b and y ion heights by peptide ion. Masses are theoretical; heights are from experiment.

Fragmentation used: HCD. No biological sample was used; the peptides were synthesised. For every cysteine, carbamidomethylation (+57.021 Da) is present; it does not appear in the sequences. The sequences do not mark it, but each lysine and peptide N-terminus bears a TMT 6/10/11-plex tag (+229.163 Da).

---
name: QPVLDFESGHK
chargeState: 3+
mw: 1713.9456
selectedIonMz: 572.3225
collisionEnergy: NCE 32
moz: [120.081, 257.171, 285.682, 329.198, 358.229, 376.276, 393.719, 467.253, 513.335, 524.767, 554.350, 570.356, 581.309, 657.388, 667.434, 670.346, 679.369, 782.461, 786.431, 929.529, 933.499, 1048.526, 1058.572, 1145.604, 1202.625]
i: [360, 450, 230, 460, 410, 739, 90, 390, 270, 70, 320, 280, 50, 509, 140, 110, 330, 999, 150, 170, 40, 80, 170, 60, 120]
label: ["immonium F", "y2++", "y3++", "y4++", "b1", "y1", "y5++", "y6++", "y2", "y7++", "b3", "y3", "y8++", "y4", "b4", "b10++", "y10++", "b5", "y5", "b6", "y6", "y7", "b7", "b8", "b9"]

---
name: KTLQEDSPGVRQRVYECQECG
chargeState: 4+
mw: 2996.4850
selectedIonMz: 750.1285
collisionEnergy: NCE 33
moz: [236.070, 294.218, 344.742, 365.113, 401.284, 465.313, 529.834, 557.326, 587.348, 630.864, 652.046, 679.390, 707.901, 782.437, 835.781, 869.393, 878.467, 912.909, 921.481, 970.423, 1034.944, 1098.974, 1155.516, 1173.688, 1206.039]
i: [230, 110, 120, 30, 240, 110, 120, 50, 999, 90, 40, 110, 50, 70, 50, 50, 40, 619, 60, 50, 60, 100, 20, 20, 30]
label: ["y2", "b1++", "b2++", "y3", "b3++", "b4++", "b5++", "b11+++", "b6++", "b7++", "b13+++", "b8++", "b9++", "b16+++", "b17+++", "y14++", "b18+++", "y15++", "b19+++", "y16++", "y17++", "y18++", "y19++", "b6", "y20++"]

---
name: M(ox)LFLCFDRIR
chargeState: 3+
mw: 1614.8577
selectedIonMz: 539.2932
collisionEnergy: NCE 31
moz: [175.119, 222.656, 280.169, 288.203, 353.703, 377.206, 433.719, 444.304, 490.261, 559.331, 563.795, 620.337, 637.358, 664.838, 706.399, 721.380, 750.442, 866.430, 910.473, 1172.568]
i: [420, 999, 20, 60, 70, 50, 60, 50, 549, 40, 60, 160, 240, 180, 50, 70, 140, 40, 30, 120]
label: ["y1", "y3++", "y4++", "y2", "y5++", "b1", "y6++", "y3", "y7++", "y4", "y8++", "y9++", "b3", "b8++", "y5", "b9++", "b4", "y6", "b5", "b7"]

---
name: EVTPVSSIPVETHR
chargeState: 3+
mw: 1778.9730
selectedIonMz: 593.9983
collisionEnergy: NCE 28
moz: [175.119, 369.698, 426.240, 458.281, 542.268, 559.329, 641.337, 738.389, 755.450, 842.482, 851.473, 929.514, 938.505, 1025.537, 1042.598]
i: [30, 370, 20, 20, 60, 220, 50, 999, 60, 40, 20, 180, 20, 50, 70]
label: ["y1", "y6++", "y7++", "b2", "y4", "b3", "y5", "y6", "b5", "b6", "y7", "b7", "y8", "y9", "b8"]

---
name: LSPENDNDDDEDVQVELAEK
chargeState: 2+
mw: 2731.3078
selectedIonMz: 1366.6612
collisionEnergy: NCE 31
moz: [343.254, 376.276, 430.286, 505.318, 576.355, 656.382, 689.440, 770.425, 818.482, 885.452, 917.551, 999.494, 1045.609, 1114.521, 1144.677, 1152.022, 1195.538, 1229.548, 1259.704, 1344.575, 1388.747, 1473.618, 1503.774, 1588.645, 1618.801, 1687.713, 1815.772, 1847.871, 1914.840]
i: [549, 789, 939, 500, 869, 320, 649, 180, 649, 999, 500, 170, 629, 619, 969, 350, 190, 659, 310, 679, 699, 170, 539, 809, 400, 330, 170, 330, 210]
label: ["b1", "y1", "b2", "y2", "y3", "b4", "y4", "b5", "y5", "b6", "y6", "b7", "y7", "b8", "y8", "y18++", "y19++", "b9", "y9", "b10", "y10", "b11", "y11", "b12", "y12", "b13", "b14", "y14", "b15"]